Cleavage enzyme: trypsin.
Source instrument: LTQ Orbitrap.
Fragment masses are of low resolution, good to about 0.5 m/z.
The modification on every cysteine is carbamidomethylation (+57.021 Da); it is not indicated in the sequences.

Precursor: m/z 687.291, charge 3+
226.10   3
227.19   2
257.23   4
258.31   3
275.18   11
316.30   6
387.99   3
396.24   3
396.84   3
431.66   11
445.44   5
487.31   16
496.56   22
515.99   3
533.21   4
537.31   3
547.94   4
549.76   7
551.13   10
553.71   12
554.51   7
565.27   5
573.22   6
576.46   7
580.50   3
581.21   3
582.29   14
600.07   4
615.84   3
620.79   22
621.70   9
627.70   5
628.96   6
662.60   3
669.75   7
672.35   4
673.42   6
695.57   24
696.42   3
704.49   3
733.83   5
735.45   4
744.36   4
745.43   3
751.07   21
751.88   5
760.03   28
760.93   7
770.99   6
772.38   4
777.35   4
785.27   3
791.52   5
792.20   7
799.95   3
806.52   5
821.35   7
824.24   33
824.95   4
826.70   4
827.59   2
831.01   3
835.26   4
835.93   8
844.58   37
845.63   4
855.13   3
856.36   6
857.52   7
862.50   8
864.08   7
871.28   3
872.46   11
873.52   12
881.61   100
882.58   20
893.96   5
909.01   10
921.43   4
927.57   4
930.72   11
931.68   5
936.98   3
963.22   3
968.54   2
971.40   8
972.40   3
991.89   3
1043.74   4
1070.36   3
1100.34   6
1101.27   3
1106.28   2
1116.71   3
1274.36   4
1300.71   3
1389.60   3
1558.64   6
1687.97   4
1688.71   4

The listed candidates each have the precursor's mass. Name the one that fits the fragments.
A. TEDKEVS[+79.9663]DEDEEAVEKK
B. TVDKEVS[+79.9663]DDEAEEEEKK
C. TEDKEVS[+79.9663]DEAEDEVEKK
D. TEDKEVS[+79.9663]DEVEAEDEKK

Best fit: B
Matched ions (b and y): 2 for A, 18 for B, 3 for C and 3 for D.

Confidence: very strong, 99%
Ions assigned: y2-H2O = 257.23 | y2 = 275.18 | b3 = 316.30 | y7(2+) = 431.66 | y8-H2O(2+) = 487.31 | y8(2+) or y12(3+) = 496.56 | y4 = 533.21 | b10-H3PO4(2+) = 551.13 | y9(2+) = 553.71 | b5 = 573.22 | y14(3+) = 582.29 | y15(3+) = 620.79 | b6 = 672.35 | y12-H3PO4(2+) = 695.57 | y12(2+) = 744.36 | y13-H3PO4(2+) = 760.03 | y6 = 791.52 | b7-H2O = 821.35 | y14-H3PO4(2+) = 824.24 | b15-H3PO4(2+) = 844.58 | b8-H3PO4 = 856.36 | y7 = 862.50 | y15-H3PO4(2+) = 881.61 | y15(2+) = 930.72 | y12-H3PO4 = 1389.60 | b14-H3PO4 = 1558.64